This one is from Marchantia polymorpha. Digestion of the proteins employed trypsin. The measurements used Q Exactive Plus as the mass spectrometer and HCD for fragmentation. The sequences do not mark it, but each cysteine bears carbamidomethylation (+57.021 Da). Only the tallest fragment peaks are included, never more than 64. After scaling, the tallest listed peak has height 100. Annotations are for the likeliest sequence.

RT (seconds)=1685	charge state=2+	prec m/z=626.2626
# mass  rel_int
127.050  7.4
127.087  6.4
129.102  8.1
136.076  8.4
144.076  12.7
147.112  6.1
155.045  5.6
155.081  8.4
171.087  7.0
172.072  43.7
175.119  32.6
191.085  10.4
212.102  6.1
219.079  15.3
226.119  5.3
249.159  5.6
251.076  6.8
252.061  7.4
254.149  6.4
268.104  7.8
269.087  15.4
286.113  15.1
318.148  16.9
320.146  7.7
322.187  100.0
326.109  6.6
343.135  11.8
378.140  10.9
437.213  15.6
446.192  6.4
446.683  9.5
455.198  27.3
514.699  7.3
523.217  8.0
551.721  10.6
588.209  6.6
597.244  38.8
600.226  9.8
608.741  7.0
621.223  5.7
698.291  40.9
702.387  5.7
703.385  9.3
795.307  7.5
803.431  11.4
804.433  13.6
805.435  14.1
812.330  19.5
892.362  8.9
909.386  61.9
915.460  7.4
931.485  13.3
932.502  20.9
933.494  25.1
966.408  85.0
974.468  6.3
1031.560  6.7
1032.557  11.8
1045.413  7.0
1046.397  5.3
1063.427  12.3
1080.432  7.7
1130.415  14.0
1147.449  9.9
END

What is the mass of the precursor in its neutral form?
1250.511 Da, the result of (m/z minus 1.00728) times 2.

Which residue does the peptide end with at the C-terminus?
R, that is, arginine.

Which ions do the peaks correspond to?
y1 at 175.119, y2 at 322.187, y3 at 437.213, y4 at 597.244, y5 at 698.291, y6 at 812.330, y7 at 909.386, y7++ at 455.198, y8 at 966.408, b2 at 172.072, b3 at 286.113, b4 at 343.135, y6-NH3 at 795.307, y7-NH3 at 892.362, y7-H2O++ at 446.192, y7-NH3++ at 446.683, y9-NH3 at 1063.427, b2-NH3 at 155.045, b3-H2O at 268.104, b3-NH3 at 269.087, b4-NH3 at 326.109, a2 at 144.076, GP-CO internal at 127.087, GP internal at 155.081, PN internal at 212.102, PNTCD internal at 588.209

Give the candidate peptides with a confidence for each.
NGNGPNTCDFR
Reliability: high, 99%

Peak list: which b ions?
b2, b3 and b4.